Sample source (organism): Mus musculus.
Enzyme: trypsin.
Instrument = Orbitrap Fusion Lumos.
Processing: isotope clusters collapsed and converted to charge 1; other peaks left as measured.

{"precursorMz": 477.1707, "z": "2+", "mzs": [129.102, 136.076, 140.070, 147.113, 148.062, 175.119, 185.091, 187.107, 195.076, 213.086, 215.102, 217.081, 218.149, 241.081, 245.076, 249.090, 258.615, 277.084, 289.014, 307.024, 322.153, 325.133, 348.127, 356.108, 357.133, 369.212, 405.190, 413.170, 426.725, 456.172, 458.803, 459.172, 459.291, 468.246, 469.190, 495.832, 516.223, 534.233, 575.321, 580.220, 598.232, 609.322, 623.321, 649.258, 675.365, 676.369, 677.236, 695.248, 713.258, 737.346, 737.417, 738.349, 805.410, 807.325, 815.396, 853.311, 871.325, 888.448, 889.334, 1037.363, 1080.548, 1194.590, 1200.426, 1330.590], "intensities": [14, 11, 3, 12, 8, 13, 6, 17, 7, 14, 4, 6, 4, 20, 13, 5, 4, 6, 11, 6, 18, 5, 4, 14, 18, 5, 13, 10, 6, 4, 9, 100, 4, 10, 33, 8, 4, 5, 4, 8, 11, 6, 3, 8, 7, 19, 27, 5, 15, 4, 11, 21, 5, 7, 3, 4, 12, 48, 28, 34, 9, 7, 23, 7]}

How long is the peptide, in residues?
7 residues long.

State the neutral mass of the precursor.
952.327 Da, the result of (m/z minus 1.00728) times 2.

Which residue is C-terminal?
R = arginine.

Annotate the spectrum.
175.119 = y1 | 213.086 = a2 | 241.081 = b2 | 322.153 = y2 | 325.133 = y5-CH4SO++ | 348.127 = y5-H2O++ | 356.108 = b3 | 357.133 = y5++ | 405.190 = y3-CH4SO | 469.190 = y3 | 534.233 = y4-CH4SO | 580.220 = y4-H2O | 598.232 = y4 | 649.258 = y5-CH4SO | 695.248 = y5-H2O | 713.258 = y5

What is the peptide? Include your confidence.
#1 (pyro)-QEDEM(ox)M(ox)R - 99%

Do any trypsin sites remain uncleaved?
There are none.

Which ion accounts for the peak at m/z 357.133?
The ion observed at m/z 357.133 is y5++. It represents the last 5 residues (DEMMR), charge 2+.

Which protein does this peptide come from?
Actin-related protein 2/3 complex subunit 3 (Arpc3, Q9JM76), residues 124 to 130.

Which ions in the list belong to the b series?
b2 and b3.